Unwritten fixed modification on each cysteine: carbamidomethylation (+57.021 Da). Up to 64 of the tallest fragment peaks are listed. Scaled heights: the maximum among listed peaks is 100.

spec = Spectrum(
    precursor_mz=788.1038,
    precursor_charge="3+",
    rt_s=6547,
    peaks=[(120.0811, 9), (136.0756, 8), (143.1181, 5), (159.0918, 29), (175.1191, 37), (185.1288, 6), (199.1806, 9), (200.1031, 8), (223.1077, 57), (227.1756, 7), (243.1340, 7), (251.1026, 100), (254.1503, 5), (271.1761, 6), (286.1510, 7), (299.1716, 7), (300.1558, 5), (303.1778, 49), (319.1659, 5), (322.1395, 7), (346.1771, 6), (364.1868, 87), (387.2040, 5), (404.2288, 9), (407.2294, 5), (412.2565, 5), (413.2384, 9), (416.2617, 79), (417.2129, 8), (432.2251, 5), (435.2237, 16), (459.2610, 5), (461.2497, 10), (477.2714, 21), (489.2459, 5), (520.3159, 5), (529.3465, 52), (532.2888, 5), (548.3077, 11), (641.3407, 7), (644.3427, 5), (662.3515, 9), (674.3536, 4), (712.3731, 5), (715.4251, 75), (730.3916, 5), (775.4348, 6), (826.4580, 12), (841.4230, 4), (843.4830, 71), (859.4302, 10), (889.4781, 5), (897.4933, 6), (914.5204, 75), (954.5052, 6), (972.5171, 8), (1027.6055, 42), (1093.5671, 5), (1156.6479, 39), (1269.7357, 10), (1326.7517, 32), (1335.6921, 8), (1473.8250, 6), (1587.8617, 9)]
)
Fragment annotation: 175.1191: y1 +R, 303.1778: y2 +Q, 416.2617: y3 +I, 529.3465: y4 +L, 715.4251: y5 +W, 843.4830: y6 +Q, 914.5204: y7 +A, 1027.6055: y8 +L, 1156.6479: y9 +E, 1269.7357: y10 +L, 1326.7517: y11 +G, 1473.8250: y12 +F, 1587.8617: y14 +GG, 251.1026: b2 +SY, 364.1868: b3 +I, 477.2714: b4 +I, 548.3077: b5 +A, 662.3515: b7 +GG, 775.4348: b8 +L, 889.4781: b10 +GG, 1093.5671: b12 +FG, 1335.6921: b14 +LE, 286.1510: y2-NH3, 826.4580: y6-NH3, 897.4933: y7-NH3, 346.1771: b3-H2O, 459.2610: b4-H2O, 644.3427: b7-H2O, 223.1077: a2, 520.3159: a5, 185.1288: int IA, 199.1806: int II-CO, 200.1031: int AQ, 227.1756: int II, 243.1340: int LE, 299.1716: int IAGG, 300.1558: int GLE, 413.2384: int GLEL, 120.0811: imm F, 136.0756: imm Y, 159.0918: imm W
First choice: SYIIAGGLGGFGLELAQWLIQR
Chance of being right: 99%
Alternatives: none close
Mods: none | Monoisotopic mass: 2361.2845 Da | Precursor mass error: +2.1 ppm | Matched intensity: 87% | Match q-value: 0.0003 | Organism: Homo sapiens | Observed mass: 2361.290 Da | Order not shown by the fragments: S1-Y2

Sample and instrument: Organism: Homo sapiens. Sample conditions: strain: NCI-H1975; material: cell lysate immunoprecipitate; extract: anti-V5 immunoprecipitation, in-gel digest. Digestion of the proteins employed trypsin. The peptide ions were fragmented by HCD.